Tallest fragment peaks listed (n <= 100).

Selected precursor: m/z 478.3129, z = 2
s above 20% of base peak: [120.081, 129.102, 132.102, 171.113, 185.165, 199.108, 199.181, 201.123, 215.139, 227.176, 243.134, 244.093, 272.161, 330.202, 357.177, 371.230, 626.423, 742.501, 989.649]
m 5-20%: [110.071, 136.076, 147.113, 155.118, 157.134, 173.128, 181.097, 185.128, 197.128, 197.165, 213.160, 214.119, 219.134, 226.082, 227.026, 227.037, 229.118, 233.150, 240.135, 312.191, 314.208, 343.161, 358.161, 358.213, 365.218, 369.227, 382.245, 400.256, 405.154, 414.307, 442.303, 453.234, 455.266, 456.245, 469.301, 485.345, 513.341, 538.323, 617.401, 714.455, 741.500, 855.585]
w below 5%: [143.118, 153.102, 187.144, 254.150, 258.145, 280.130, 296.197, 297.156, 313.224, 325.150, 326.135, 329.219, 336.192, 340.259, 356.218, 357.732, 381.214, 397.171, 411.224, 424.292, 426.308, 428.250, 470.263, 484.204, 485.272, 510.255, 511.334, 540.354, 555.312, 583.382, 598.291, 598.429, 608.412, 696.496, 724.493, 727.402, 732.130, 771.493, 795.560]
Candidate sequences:
1) ALKSLIPTL - 99%
Modifications: none; Chemical formula: C45H82N10O12; Calculated mass: 954.6114 Da; Mass error: -0.1 ppm; Bonds covered: 7 of 8; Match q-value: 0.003; Source protein: Pumilio homolog 3 (PUM3, Q15397); Order not fixed by the main ion series: A1-L2
Fragment annotation: 132.102 (y1), 233.150 (y2), 330.202 (y3), 771.493 (y7), 185.128 (b2), 313.224 (b3), 400.256 (b4), 513.341 (b5), 626.423 (b6), 215.139 (y2-18), 312.191 (y3-18), 296.197 (b3-17), 382.245 (b4-18), 608.412 (b6-18), 157.134 (a2), 485.345 (a5), 598.429 (a6), 314.208 (internal-SLI), 329.219 (internal-LKS), 442.303 (internal-LKSL)

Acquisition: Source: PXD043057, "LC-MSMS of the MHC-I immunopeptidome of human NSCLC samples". Taxon: Homo sapiens. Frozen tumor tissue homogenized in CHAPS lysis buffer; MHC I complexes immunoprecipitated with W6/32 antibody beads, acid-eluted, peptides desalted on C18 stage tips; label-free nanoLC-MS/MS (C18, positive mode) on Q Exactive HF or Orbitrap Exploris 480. Recorded for this sample: material: lung tumor tissue; clinical group: non-small cell lung carcinoma; extract: MHC class I immunoprecipitation (W6/32), eluted peptides. Enzyme field: none; sample not digested.